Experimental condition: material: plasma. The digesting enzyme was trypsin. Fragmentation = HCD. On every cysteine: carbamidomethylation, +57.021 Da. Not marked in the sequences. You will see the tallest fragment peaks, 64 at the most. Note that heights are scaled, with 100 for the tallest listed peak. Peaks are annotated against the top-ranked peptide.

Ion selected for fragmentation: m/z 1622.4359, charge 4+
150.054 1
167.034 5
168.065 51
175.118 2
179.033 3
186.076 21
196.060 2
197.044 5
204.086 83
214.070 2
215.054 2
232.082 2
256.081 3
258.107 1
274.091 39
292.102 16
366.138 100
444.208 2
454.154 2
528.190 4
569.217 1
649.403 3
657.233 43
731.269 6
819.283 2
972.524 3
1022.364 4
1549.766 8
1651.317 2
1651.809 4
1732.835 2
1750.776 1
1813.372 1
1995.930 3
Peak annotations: -
Candidate: unidentified
Measured neutral mass: 6485.714 Da